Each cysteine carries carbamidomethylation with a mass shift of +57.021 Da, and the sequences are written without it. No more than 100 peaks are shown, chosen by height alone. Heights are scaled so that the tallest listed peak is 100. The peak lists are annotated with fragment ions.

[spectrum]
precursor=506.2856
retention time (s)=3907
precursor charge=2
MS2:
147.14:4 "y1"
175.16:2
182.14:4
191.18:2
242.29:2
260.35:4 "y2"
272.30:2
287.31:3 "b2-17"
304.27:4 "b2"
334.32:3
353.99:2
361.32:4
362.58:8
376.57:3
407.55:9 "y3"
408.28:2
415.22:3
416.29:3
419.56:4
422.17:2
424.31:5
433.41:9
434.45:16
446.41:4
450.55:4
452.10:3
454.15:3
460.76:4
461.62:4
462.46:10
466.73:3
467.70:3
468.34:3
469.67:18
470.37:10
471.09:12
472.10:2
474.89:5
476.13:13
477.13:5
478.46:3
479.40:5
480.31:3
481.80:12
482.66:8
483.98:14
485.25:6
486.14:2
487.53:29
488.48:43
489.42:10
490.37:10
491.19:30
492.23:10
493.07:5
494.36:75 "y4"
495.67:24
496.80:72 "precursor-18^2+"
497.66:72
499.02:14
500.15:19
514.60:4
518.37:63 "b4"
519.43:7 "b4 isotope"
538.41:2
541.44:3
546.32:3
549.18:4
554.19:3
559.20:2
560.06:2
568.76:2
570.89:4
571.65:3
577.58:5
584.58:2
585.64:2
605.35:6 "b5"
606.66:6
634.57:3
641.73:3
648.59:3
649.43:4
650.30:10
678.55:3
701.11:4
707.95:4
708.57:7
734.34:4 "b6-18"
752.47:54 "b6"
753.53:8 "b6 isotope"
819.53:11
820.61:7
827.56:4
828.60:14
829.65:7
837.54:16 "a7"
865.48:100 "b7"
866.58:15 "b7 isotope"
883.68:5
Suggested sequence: FRVDSFIK
P(correct): 0.95
Modifications: none; Bond coverage: 5 of 7; From protein: Actin-related protein 2/3 complex subunit 2 (ARC35, P53731); Species: Saccharomyces cerevisiae; Observed mass: 1010.557 Da; Stretches of unproven order: F1-R2, V3-D4

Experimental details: Sample species: Saccharomyces cerevisiae. Sample conditions: material: mother cells; treatment: alpha-factor synchronization; time: one cell cycle after G1 release; fraction: fraction 22. Protease for the digest: trypsin. The spectra were recorded on LTQ Orbitrap. Fragment masses are of low resolution, good to about 0.5 m/z.